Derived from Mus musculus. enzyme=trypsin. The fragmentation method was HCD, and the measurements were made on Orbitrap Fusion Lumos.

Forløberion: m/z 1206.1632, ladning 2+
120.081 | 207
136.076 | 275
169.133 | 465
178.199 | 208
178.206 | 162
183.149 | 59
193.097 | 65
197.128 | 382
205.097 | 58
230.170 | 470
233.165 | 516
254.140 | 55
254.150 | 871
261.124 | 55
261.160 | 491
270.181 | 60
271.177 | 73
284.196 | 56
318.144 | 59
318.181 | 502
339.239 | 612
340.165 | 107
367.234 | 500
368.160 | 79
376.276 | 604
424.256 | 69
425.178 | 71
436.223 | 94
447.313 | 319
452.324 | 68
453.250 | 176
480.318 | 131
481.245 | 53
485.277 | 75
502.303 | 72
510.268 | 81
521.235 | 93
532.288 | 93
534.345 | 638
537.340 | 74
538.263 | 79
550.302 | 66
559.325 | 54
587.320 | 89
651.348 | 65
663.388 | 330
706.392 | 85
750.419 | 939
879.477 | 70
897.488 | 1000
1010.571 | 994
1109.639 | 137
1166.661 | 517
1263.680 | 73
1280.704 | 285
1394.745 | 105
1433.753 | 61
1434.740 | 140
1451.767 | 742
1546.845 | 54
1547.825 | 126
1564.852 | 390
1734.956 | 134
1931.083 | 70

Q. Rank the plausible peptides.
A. {"IFGYPVGIIGNNGVLFSESAK[TMT6plex]": "99%"}

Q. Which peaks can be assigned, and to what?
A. {"376.276": "y1", "447.313": "y2", "534.345": "y3", "663.388": "y4", "750.419": "y5", "897.488": "y6", "1010.571": "y7", "1109.639": "y8", "1166.661": "y9", "1280.704": "y10", "1394.745": "y11", "1451.767": "y12", "1564.852": "y13", "1734.956": "y15", "1931.083": "y17", "261.160": "b2", "318.181": "b3", "481.245": "b4", "879.477": "y6-H2O", "1263.680": "y10-NH3", "1433.753": "y12-H2O", "1434.740": "y12-NH3", "1546.845": "y13-H2O", "1547.825": "y13-NH3", "233.165": "a2", "453.250": "a4", "169.133": "internal PV-CO", "197.128": "internal PV", "205.097": "internal FG", "254.150": "internal PVG", "261.124": "internal YP", "270.181": "internal VGI", "284.196": "internal GII", "318.144": "internal GYP", "367.234": "internal PVGI", "368.160": "internal FGY", "480.318": "internal PVGII", "537.340": "internal PVGIIG", "120.081": "immonium F", "136.076": "immonium Y", "230.170": "tag ion"}

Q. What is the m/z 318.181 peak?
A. That's b3 at m/z 318.181, in other words the first 3 residues (IFG), charge 1+.

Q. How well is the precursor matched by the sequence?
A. m/z calculated: 1206.1622. Resulting error: +0.8 ppm.

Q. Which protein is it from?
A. Methylcrotonoyl-CoA carboxylase beta chain, mitochondrial (Mccc2, Q3ULD5), residues 362 to 382.